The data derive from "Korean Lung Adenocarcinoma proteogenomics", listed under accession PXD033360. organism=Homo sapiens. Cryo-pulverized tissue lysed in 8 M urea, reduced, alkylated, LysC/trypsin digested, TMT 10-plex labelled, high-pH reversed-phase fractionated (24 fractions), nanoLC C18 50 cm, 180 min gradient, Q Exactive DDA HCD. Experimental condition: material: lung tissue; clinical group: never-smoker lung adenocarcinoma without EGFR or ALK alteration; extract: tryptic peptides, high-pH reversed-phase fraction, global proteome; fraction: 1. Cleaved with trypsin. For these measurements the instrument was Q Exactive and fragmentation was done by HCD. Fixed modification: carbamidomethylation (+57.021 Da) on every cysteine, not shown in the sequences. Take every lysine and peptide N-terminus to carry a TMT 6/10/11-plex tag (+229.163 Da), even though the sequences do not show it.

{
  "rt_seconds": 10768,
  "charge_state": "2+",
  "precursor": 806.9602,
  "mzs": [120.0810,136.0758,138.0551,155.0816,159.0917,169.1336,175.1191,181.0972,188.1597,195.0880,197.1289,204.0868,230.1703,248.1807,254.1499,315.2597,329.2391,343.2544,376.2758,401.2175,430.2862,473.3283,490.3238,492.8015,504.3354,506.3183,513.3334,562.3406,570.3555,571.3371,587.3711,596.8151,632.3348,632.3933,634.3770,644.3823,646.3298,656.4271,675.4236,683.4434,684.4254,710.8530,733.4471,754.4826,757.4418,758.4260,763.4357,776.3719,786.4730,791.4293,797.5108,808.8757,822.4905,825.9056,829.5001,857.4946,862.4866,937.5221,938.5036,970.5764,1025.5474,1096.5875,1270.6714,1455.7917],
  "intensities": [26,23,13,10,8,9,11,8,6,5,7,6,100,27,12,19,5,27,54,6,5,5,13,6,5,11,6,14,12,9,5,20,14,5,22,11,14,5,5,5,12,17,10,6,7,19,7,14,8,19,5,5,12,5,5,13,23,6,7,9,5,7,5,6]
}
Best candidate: IFWDFLGEK
Confidence: confident, 99%
Elemental formula: C74[13C]8H119N13[15N]2O18
Monoisotopic mass: 1611.9067 Da
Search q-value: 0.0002
Taxon: Homo sapiens
Measured neutral mass: 1611.906 Da
Order not shown by the fragments: G7-E8
Peak identities: Imm-F at 120.08, Imm-W at 159.09, whole tag at 230.17, a1 at 315.26, b1 at 343.25, y1 at 376.28, b2 at 490.32, y3 at 562.34, y4 at 675.42, a4 at 763.44, b4 at 791.43, y5 at 822.49, y6 at 937.52, b5 at 938.50, y8 at 1270.67